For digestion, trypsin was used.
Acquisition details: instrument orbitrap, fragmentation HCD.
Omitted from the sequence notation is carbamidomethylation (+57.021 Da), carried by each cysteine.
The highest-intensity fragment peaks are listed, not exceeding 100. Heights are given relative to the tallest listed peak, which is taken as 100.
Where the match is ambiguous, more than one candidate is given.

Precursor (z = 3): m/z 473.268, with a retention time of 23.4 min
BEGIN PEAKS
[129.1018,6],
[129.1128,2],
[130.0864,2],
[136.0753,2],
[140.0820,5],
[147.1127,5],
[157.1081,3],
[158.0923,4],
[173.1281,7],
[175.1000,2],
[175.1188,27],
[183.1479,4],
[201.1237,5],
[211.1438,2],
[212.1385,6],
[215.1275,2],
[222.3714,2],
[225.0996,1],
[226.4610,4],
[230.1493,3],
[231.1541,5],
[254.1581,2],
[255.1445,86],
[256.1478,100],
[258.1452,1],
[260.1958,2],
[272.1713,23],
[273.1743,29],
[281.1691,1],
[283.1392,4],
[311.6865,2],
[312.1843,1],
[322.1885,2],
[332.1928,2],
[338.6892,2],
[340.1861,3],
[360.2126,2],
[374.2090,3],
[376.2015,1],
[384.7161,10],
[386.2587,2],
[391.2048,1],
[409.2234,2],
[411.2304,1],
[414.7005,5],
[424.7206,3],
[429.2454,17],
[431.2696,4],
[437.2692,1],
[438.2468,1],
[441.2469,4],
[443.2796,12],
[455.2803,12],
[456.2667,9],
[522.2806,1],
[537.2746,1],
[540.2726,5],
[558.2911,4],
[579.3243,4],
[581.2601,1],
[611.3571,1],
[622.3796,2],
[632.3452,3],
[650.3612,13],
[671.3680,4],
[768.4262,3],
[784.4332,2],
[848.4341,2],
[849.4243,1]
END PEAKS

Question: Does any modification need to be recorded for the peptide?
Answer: No, none to report.

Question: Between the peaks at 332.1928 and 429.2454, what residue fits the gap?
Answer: That is a gap of 97.0526, so it matches proline (P) (residue mass 97.0528).

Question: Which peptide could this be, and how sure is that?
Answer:
#1 ALHSIGAPLEPGQK (prob. 90%)

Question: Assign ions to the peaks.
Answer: 147.1127 = y1; 332.1928 = y3; 429.2454 = y4; 215.1275 = y4^2; 558.2911 = y5; 671.3680 = y6; 768.4262 = y7; 384.7161 = y7^2; 322.1885 = b3; 409.2234 = b4; 579.3243 = b6; 650.3612 = b7; 374.2090 = b8^2; 129.1018 = y1-18; 130.0864 = y1-17; 258.1452 = y2-17; 540.2726 = y5-18; 376.2015 = y7-17^2; 411.2304 = y8-18^2; 391.2048 = b4-18; 632.3452 = b7-18

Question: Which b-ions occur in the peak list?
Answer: b3, b4, b6, b7 and b8.

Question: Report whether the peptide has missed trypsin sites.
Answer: Zero.

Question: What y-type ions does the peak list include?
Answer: y1, y3, y4, y5, y6 and y7.

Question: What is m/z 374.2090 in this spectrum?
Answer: m/z 374.2090 is b8^2: the first 8 residues (ALHSIGAP), charge 2+.